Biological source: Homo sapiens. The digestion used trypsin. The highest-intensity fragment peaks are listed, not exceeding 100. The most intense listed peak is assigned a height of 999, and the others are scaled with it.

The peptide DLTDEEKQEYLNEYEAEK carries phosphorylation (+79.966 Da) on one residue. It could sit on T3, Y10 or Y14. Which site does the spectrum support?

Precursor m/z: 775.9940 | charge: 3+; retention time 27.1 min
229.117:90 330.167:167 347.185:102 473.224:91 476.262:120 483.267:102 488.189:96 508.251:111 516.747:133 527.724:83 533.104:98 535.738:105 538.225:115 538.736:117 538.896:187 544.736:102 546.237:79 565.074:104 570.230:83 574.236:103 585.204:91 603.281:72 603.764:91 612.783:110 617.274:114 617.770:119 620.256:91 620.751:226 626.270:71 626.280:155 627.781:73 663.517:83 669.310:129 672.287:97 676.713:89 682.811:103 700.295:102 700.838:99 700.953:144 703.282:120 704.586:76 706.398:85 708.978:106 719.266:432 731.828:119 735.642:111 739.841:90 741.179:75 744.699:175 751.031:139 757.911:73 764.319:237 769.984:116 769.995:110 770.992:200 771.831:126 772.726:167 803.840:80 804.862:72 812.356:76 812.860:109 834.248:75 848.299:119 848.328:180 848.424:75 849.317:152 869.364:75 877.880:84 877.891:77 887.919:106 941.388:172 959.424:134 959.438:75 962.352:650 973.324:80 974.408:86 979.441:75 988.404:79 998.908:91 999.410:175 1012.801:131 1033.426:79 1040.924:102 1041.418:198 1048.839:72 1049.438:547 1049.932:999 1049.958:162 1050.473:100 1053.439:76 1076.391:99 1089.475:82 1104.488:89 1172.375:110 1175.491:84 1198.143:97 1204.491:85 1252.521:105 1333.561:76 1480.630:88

Compatible with y5 at 719.266, y6 at 848.299 and y7 at 962.352: Y14. Not compatible: Y10. Y14 fits b6 at 703.282, y5 at 719.266 and y7 at 962.352; the alternative, T3, fails to. The modified site is Y14, giving DLTDEEKQEYLNEY[+79.9663]EAEK.

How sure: high, 99%
Fragment ions: 1049.932 (y16²⁺ isotope); 962.352 (y7); 1049.438 (y16²⁺); 719.266 (y5); 1041.418 (y16-NH3²⁺ isotope); 999.410 (y15²⁺ isotope); 941.388 (y14²⁺); 330.167 (b3); 703.282 (b6); 848.299 (y6); 617.770 (b10-NH3²⁺); 538.225 (y8²⁺); 617.274 (b10-H2O²⁺); 769.995 (p-H2O³⁺); 812.860 (y12²⁺ isotope); 535.738 (b9-H2O²⁺); 574.236 (b5); 682.811 (b11²⁺); 1040.924 (y16-NH3²⁺); 544.736 (b9²⁺); 998.908 (y15²⁺); 229.117 (b2); 739.841 (b12²⁺); 803.840 (y12-NH3²⁺); 812.356 (y12²⁺); 959.438 (b8); 626.270 (b10²⁺)